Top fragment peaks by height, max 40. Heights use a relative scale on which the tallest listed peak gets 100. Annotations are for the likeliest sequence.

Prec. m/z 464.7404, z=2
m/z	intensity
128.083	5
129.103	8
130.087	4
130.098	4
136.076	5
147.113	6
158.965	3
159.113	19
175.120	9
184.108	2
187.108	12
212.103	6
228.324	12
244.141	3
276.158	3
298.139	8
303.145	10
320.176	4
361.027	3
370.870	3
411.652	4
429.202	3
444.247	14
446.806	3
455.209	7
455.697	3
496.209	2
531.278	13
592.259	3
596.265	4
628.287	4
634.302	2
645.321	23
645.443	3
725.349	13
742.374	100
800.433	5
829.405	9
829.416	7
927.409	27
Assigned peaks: [(129.10, "y1-H2O"), (130.09, "y1-NH3"), (147.11, "y1"), (159.11, "a2"), (184.11, "internal PN-CO"), (187.11, "b2"), (212.10, "internal PN"), (276.16, "y2"), (298.14, "internal PAE"), (444.25, "y4"), (531.28, "y5"), (596.27, "internal PNSPAE"), (645.32, "y6"), (725.35, "y7-NH3"), (742.37, "y7"), (829.41, "y8")]
Candidates, best first: {"VSPNSPAEK": "99%"}
Mods: none
Formula: C39H65N11O15
Precursor mass error: +0.1 ppm
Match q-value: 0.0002
Protein's organism: Kingella kingae
Measured neutral mass: 927.466 Da

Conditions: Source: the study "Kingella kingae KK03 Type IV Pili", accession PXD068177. Sample origin: Kingella kingae PYKK081. Proteomic identification of proteins in purified type IV pili from wild-type Kingella kingae strain KK03, used to find the minor pilins that make up the pilus. A single pilus preparation was analysed; the rest of the study used genetics, adherence, motility and transformation assays. The digesting enzyme was trypsin. Measured on Orbitrap Exploris 480.